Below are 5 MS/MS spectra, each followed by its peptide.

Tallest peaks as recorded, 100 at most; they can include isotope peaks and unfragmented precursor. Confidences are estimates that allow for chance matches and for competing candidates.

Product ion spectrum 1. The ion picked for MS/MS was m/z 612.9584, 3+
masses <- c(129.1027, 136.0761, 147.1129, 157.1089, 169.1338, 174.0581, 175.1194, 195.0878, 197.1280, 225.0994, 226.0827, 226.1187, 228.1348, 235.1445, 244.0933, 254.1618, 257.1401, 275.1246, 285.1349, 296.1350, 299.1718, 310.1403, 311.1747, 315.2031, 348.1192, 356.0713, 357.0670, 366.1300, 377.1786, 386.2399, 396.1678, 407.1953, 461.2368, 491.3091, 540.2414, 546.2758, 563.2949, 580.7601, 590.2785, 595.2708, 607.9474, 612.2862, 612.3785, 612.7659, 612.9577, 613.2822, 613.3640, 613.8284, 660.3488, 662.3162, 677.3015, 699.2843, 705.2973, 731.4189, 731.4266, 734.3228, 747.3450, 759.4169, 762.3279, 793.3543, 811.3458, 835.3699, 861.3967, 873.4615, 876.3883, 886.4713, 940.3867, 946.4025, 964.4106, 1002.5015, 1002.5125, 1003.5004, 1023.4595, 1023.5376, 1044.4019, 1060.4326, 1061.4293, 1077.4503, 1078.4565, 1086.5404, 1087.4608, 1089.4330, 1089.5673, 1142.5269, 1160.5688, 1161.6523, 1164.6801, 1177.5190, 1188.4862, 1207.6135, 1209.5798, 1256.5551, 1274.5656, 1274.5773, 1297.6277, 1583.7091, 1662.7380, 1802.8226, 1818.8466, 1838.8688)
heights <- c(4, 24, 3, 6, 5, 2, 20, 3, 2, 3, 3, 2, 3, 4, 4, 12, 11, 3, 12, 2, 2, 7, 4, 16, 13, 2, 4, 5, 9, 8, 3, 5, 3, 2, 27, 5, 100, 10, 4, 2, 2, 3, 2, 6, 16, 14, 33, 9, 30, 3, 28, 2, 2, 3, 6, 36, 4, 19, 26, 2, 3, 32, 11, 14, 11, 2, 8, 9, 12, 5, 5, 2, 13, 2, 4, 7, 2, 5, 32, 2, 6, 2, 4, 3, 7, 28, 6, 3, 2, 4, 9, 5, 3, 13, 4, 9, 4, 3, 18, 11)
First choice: RPPPDPVNETGHYSDR - 99%
Bonds covered: 11 of 15
Protein match: Isoleucine--tRNA ligase, cytoplasmic (SMACR_07812, A0A8S8ZH26)
Position in protein: 342-357
Peak assignments: 175.1194 is y1 | 377.1786 is y3 | 540.2414 is y4 | 677.3015 is y5 | 734.3228 is y6 | 835.3699 is y7 | 964.4106 is y8 | 1078.4565 is y9 | 1177.5190 is y10 | 1274.5773 is y11 | 1583.7091 is y14 | 254.1618 is b2 | 563.2949 is b5 | 660.3488 is b6 | 759.4169 is b7 | 873.4615 is b8 | 1002.5015 is b9 | 1160.5688 is b11 | 1297.6277 is b12 | 157.1089 is y1-H2O | 946.4025 is y8-H2O | 731.4189 is a7 | 612.9577 is precursor+++ | 169.1338 is internal PV-CO | 195.0878 is internal GH | 197.1280 is internal PV | 226.0827 is internal NE-H2O | 244.0933 is internal NE | 296.1350 is internal TGH | 310.1403 is internal PPD | 348.1192 is internal YSD-H2O | 366.1300 is internal YSD | 407.1953 is internal PPPD | 136.0761 is imm. Y | 1003.5004 is b9 13C

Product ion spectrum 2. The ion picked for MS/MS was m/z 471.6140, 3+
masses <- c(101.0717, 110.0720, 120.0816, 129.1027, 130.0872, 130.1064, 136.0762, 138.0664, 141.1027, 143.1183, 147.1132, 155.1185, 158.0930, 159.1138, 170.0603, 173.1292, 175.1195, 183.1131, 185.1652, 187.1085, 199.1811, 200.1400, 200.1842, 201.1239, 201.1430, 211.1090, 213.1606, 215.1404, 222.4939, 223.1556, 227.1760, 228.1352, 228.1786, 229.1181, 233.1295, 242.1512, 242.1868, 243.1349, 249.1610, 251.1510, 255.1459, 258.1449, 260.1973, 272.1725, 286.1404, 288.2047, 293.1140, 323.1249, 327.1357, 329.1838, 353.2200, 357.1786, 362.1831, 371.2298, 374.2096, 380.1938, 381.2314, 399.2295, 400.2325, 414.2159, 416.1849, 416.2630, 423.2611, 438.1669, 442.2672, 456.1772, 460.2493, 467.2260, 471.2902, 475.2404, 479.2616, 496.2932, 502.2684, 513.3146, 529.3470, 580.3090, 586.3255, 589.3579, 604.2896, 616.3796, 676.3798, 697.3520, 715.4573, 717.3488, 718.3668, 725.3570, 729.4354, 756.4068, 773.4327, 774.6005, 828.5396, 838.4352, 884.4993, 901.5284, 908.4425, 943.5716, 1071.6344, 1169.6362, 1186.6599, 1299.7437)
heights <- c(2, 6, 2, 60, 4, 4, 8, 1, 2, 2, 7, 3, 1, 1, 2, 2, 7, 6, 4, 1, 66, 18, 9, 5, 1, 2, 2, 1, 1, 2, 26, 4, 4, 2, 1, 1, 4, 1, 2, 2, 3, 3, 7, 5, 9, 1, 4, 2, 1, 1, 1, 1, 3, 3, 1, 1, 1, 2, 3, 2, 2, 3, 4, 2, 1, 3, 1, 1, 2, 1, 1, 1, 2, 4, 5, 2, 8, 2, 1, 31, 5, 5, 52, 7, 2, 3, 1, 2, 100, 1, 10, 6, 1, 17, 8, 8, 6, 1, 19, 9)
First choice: LLDGLKPYIQPR - 99%
Bonds covered: 11 of 11
Protein match: MoaB/Mog domain-containing protein (SMACR_09274, A0A8S8ZH58)
Position in protein: 149-160
Peak assignments: 175.1195 is y1 | 272.1725 is y2 | 400.2325 is y3 | 513.3146 is y4 | 676.3798 is y5 | 773.4327 is y6 | 901.5284 is y7 | 1071.6344 is y9 | 1186.6599 is y10 | 1299.7437 is y11 | 227.1760 is b2 | 399.2295 is b4 | 158.0930 is y1-NH3 | 255.1459 is y2-NH3 | 496.2932 is y4-NH3 | 756.4068 is y6-NH3 | 884.4993 is y7-NH3 | 1169.6362 is y10-NH3 | 199.1811 is a2 | 371.2298 is a4 | 201.1239 is internal LD-CO | 229.1181 is internal LD | 242.1512 is internal IQ | 242.1868 is internal LK | 286.1404 is internal LDG | 374.2096 is internal PYI | 502.2684 is internal PYIQ | 101.0717 is imm. Q | 136.0762 is imm. Y | 200.1842 is a2 13C | 228.1786 is b2 13C

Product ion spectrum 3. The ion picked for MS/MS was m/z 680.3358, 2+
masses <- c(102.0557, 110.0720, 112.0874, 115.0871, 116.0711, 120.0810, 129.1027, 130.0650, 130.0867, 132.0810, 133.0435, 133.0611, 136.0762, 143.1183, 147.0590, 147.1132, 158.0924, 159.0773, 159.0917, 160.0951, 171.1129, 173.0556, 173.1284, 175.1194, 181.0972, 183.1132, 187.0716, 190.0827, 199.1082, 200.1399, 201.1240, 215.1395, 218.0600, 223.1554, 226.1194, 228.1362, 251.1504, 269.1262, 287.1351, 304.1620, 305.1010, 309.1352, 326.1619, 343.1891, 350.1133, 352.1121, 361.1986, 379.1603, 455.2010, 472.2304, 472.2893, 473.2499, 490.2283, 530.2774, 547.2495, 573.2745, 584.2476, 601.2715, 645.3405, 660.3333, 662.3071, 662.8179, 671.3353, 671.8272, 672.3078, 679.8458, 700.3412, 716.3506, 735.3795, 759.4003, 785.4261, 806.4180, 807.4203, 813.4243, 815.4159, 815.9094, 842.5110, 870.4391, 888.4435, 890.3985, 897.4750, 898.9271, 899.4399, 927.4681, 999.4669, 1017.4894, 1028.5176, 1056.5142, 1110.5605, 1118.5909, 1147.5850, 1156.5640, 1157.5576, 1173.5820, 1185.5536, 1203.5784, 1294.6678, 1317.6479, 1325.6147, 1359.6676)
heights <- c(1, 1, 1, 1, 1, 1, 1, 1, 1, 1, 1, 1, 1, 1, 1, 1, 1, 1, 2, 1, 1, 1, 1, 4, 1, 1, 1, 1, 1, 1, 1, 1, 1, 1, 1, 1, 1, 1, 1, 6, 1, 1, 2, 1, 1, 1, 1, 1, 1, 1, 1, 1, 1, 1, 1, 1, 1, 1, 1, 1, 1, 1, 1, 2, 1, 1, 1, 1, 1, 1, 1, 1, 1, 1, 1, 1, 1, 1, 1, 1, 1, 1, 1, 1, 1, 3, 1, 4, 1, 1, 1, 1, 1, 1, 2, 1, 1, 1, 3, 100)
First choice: WREEVLGGEER - 99%
Bonds covered: 10 of 10
Protein match: Aminotransferase class V domain-containing protein (SMACR_07302, A0A8S8ZNT8)
Position in protein: 320-330
Peak assignments: 175.1194 is y1 | 304.1620 is y2 | 490.2283 is y4 | 547.2495 is y5 | 660.3333 is y6 | 759.4003 is y7 | 888.4435 is y8 | 1017.4894 is y9 | 1173.5820 is y10 | 343.1891 is b2 | 472.2304 is b3 | 601.2715 is b4 | 700.3412 is b5 | 813.4243 is b6 | 870.4391 is b7 | 927.4681 is b8 | 1056.5142 is b9 | 1185.5536 is b10 | 158.0924 is y1-NH3 | 287.1351 is y2-NH3 | 999.4669 is y9-H2O | 1156.5640 is y10-NH3 | 326.1619 is b2-NH3 | 455.2010 is b3-NH3 | 584.2476 is b4-NH3 | 1028.5176 is a9 | 1157.5576 is a10 | 671.3353 is precursor-H2O++ | 671.8272 is precursor-NH3++ | 1359.6676 is precursor | 228.1362 is internal LGG | 102.0557 is imm. E | 112.0874 is imm. R-NH3 | 159.0917 is imm. W | 160.0951 is imm. W 13C

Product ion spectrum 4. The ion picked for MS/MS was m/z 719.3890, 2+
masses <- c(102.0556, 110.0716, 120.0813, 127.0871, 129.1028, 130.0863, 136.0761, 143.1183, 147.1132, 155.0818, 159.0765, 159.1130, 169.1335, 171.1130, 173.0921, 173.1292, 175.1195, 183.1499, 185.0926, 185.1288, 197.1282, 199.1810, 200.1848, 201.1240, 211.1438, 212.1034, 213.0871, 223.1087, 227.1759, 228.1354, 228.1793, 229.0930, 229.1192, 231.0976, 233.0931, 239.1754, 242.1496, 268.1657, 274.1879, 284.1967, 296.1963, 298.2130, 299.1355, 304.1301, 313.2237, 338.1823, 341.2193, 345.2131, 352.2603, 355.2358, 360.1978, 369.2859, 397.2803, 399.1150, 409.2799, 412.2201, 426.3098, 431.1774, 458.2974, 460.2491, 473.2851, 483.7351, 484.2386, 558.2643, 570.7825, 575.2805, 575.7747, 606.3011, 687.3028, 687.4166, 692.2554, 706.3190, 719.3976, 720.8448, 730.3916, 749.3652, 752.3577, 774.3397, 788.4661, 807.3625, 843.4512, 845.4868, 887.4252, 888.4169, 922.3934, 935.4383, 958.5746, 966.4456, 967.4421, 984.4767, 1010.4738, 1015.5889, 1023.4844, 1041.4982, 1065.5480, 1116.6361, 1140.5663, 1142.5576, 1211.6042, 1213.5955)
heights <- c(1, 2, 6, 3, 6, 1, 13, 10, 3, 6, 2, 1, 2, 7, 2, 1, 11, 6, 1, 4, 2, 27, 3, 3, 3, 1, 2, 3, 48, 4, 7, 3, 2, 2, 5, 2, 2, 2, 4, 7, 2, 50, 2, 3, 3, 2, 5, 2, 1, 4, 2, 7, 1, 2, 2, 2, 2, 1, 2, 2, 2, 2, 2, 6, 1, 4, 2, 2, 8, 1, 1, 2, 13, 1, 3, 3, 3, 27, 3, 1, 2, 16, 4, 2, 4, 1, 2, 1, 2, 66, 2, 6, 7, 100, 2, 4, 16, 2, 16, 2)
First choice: YSATGLGTTILANR - 90%
Bonds covered: 9 of 13
Protein match: Polyketide synthase protein (SMACR_00527, A0A8S8ZZJ1)
Position in protein: 181-194
Peak assignments: 175.1195 is y1 | 360.1978 is y3 | 473.2851 is y4 | 687.4166 is y6 | 788.4661 is y7 | 845.4868 is y8 | 958.5746 is y9 | 1015.5889 is y10 | 1116.6361 is y11 | 233.0931 is b2-H2O | 304.1301 is b3-H2O | 575.2805 is b6-H2O | 223.1087 is a2 | 136.0761 is imm. Y

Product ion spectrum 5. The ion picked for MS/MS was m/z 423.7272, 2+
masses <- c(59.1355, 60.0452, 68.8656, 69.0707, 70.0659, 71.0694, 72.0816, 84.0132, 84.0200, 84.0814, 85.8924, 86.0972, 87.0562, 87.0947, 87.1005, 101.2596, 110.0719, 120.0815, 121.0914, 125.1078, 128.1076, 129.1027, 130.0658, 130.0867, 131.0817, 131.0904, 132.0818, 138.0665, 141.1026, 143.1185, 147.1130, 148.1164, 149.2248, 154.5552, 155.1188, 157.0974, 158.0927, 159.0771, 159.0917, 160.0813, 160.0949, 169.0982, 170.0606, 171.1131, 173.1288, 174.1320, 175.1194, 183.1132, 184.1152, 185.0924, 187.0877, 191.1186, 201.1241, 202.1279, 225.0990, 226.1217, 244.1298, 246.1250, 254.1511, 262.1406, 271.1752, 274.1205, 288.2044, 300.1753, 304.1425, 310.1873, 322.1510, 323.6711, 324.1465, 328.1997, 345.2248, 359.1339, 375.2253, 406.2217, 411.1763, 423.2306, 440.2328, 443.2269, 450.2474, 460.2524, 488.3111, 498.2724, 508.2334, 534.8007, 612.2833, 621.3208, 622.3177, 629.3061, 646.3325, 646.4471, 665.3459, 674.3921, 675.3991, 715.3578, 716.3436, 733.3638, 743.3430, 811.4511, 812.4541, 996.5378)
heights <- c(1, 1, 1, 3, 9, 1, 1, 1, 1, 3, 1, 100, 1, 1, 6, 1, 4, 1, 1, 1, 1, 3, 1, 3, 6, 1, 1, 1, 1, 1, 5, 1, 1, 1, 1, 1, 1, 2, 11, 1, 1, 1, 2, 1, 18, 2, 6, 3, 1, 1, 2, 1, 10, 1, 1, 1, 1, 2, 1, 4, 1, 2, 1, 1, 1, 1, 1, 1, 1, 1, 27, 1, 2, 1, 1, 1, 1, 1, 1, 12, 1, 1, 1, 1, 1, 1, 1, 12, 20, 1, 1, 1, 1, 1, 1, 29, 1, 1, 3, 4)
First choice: ISWDGLR - 99%
Bonds covered: 6 of 6
Protein match: Amidase domain-containing protein (SMACR_07005, A0A8S8ZT19)
Position in protein: 345-351
Peak assignments: 175.1194 is y1 | 288.2044 is y2 | 345.2248 is y3 | 460.2524 is y4 | 646.3325 is y5 | 323.6711 is y5++ | 733.3638 is y6 | 201.1241 is b2 | 158.0927 is y1-NH3 | 271.1752 is y2-NH3 | 328.1997 is y3-NH3 | 443.2269 is y4-NH3 | 629.3061 is y5-NH3 | 715.3578 is y6-H2O | 716.3436 is y6-NH3 | 183.1132 is b2-H2O | 173.1288 is a2 | 143.1185 is internal GL-CO | 171.1131 is internal GL | 246.1250 is internal SW-CO | 274.1205 is internal SW | 359.1339 is internal WDG | 60.0452 is imm. S | 86.0972 is imm. L/I | 159.0917 is imm. W | 87.1005 is imm. L/I 13C | 160.0949 is imm. W 13C | 174.1320 is a2 13C | 184.1152 is b2-H2O 13C | 202.1279 is b2 13C

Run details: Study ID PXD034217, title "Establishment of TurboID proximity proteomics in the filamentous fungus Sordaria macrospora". The sample was prepared from Sordaria macrospora. The peptides come from proteins digested with trypsin. Data acquired on Q Exactive HF. Fragment peaks have been charge-reduced to 1+ wherever their charge could be determined.